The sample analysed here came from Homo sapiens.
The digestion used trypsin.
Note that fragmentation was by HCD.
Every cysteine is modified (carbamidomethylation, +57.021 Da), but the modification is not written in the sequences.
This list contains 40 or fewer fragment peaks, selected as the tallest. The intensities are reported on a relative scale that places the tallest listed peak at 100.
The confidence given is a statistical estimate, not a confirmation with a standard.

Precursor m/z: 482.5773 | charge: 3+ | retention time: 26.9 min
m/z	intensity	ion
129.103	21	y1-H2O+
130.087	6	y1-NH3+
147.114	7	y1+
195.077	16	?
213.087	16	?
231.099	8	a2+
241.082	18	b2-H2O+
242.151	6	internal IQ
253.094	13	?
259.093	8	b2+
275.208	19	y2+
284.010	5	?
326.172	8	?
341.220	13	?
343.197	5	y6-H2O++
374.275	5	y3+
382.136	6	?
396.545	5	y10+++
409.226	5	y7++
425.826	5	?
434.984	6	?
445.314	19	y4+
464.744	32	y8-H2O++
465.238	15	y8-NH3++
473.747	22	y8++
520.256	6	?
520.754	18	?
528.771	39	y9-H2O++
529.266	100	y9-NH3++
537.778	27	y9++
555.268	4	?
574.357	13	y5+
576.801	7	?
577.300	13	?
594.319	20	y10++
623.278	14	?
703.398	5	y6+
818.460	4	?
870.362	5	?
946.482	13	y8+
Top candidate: EEIQENEEAVKK, probability 99%
PTMs: none | Calculated monoisotopic mass: 1444.7046 Da | Intensity explained: 73% | From protein: Telomeric repeat-binding factor 2-interacting protein 1 (TERF2IP, Q9NYB0) | Species: Homo sapiens | Measured neutral mass: 1444.710 Da | Order not shown by the fragments: none